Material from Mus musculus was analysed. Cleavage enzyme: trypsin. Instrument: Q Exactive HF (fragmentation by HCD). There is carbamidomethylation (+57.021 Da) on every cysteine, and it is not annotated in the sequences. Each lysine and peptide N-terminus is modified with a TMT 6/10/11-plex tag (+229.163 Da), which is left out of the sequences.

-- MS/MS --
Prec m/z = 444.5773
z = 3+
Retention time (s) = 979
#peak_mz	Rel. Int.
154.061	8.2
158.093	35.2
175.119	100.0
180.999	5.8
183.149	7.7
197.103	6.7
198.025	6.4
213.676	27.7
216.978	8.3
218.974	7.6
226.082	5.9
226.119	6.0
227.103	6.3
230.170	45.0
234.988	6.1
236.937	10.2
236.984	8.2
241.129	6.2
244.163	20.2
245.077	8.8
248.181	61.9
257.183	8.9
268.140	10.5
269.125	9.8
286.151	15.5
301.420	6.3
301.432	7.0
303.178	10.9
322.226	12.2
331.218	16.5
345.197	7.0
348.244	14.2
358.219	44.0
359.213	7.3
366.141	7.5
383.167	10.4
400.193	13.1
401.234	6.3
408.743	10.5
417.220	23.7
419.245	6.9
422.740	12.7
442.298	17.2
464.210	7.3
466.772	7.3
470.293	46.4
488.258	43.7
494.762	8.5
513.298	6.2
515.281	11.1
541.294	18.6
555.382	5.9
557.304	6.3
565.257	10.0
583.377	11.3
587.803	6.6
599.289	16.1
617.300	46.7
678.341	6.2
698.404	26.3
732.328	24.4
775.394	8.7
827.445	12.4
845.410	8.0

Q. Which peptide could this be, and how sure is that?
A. TRIDEANQR
Assignment confidence: probable

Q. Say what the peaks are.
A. 158.09: y1-NH3, 175.12: y1, 230.17: whole tag, 244.16: b2^2, 245.08: DE internal, 286.15: y2-NH3, 303.18: y2, 331.22: b1, 358.22: b4^2, 400.19: y3-NH3, 417.22: y3, 422.74: b5^2, 470.29: b2-NH3, 488.26: y4, 515.28: b7^2, 583.38: b3-NH3, 599.29: y5-H2O, 617.30: y5, 698.40: b4-NH3, 732.33: y6, 827.45: b5-NH3, 845.41: y7

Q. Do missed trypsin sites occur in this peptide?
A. After R2; 1 in total.

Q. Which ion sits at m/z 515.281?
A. m/z 515.281 represents b7^2, namely the first 7 residues (TRIDEAN), charge 2+.

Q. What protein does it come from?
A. Synaptosomal-associated protein 25 (Snap25, P60879), residues 190 to 198.

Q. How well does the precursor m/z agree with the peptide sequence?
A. The error is -4.2 ppm, given a calculated m/z of 444.5791.